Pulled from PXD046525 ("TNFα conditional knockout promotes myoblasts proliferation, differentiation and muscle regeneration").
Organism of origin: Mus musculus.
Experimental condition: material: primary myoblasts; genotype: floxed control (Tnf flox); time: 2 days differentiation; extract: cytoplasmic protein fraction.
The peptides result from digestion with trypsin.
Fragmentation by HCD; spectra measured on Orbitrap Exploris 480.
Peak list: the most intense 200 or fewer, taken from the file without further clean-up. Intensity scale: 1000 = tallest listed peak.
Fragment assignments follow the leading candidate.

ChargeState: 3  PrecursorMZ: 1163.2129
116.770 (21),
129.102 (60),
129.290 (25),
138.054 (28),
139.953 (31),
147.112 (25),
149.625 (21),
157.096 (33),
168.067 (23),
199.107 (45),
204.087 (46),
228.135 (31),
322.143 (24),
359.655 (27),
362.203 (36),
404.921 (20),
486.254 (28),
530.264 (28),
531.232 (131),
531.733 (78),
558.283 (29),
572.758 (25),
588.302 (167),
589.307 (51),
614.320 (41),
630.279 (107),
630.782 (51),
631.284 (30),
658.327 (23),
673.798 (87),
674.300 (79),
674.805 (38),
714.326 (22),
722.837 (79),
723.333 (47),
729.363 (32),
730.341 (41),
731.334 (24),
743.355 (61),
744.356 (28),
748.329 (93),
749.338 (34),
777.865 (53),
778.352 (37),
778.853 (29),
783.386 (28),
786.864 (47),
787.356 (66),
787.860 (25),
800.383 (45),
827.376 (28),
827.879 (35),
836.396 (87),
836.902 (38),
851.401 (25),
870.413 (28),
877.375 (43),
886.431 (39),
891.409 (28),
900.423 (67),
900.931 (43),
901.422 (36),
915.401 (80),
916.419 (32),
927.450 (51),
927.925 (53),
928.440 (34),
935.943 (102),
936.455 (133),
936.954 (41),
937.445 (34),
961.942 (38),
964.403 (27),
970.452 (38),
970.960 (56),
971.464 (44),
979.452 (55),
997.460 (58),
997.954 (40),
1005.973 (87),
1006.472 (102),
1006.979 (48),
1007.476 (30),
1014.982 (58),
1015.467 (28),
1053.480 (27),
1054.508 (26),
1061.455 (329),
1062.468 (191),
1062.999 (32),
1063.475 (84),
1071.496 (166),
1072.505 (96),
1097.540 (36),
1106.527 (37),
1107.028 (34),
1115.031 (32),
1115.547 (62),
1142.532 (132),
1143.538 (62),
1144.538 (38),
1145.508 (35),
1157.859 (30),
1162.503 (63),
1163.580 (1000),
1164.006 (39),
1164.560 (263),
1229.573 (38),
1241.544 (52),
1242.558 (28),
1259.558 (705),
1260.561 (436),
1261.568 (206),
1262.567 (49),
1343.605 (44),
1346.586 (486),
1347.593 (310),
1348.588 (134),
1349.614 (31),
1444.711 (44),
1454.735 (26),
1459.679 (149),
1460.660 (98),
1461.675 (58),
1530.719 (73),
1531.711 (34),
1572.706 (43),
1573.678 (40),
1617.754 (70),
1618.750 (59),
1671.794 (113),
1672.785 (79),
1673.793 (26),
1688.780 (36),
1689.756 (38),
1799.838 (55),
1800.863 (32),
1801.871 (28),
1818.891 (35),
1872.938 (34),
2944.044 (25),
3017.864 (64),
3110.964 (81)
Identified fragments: 129.10 y1-18 | 147.11 y1 | 157.10 int GV | 199.11 int PT | 228.14 int QV | 362.20 y3 | 486.25 b4 | 531.23 y9^2 | 531.73 y9^2 isotope | 572.76 y10-18^2 | 588.30 y5 | 589.31 y5 isotope | 614.32 b6 | 630.28 y11^2 | 630.78 y11^2 isotope | 631.28 y11^2 2nd isotope | 673.80 y12^2 | 674.30 y12^2 isotope | 674.81 y12^2 2nd isotope | 714.33 b15-17^2 | 722.84 b15^2 | 723.33 b15^2 isotope | 730.34 y13^2 | 743.36 b7 | 744.36 b7 isotope | 748.33 y6 | 749.34 y6 isotope | 777.87 b16-18^2 | 778.35 b16-17^2 | 778.85 b16-17^2 isotope | 786.86 b16^2 | 800.38 b8 | 827.38 b17-18^2 | 827.88 b17-17^2 | 836.40 b17^2 | 836.90 b17^2 isotope | 877.38 y7 | 891.41 b18-18^2 | 900.42 b18^2 | 900.93 b18^2 isotope | 915.40 b9 | 935.94 b19^2 | 964.40 y8 | 970.45 b20-18^2 | 970.96 b20-17^2 | 971.46 b20-17^2 isotope | 979.45 b20^2 | 1005.97 b21-18^2 | 1006.47 b21-18^2 isotope | 1006.98 b21-18^2 2nd isotope | 1007.48 b21-18^2 3rd isotope | 1014.98 b21^2 | 1053.48 b11-18 | 1061.46 y9 | 1062.47 y9 isotope | 1063.00 b22-17^2 | 1063.48 y9 2nd isotope | 1071.50 b11 | 1072.51 b11 isotope | 1106.53 b23-17^2 | 1107.03 b23-17^2 isotope | 1115.03 b23^2 | 1142.53 b12 | 1143.54 b12 isotope | 1144.54 b12 2nd isotope | 1229.57 b13 | 1241.54 y11-18 | 1242.56 y11-18 isotope | 1259.56 y11 | 1260.56 y11 isotope | 1261.57 y11 2nd isotope | 1262.57 y11 3rd isotope | 1343.61 b14 | 1346.59 y12 | 1347.59 y12 isotope | 1348.59 y12 2nd isotope | 1459.68 y13 | 1530.72 y14 | 1531.71 y14 isotope | 1572.71 b16 | 1617.75 y15 | 1618.75 y15 isotope | 1671.79 b17 | 1672.79 b17 isotope | 1673.79 b17 2nd isotope | 1688.78 y16 | 1799.84 b18
Putative peptide: KVEEGAEGDGVASNTQVQASALSPTPSEC[+57.0215]PESQK, probability 99%
Monoisotopic mass: 3486.6057 Da; Precursor mass error: +3.2 ppm; Share of listed intensity explained: 68%; Backbone bonds with an ion: 25 of 33; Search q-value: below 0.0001; Organism: Mus musculus; Neutral mass: 3486.617 Da; Residues the ladder does not order: K1-E4, G5-A6, G10-V11, P24-T25, P30-E31, S32-Q33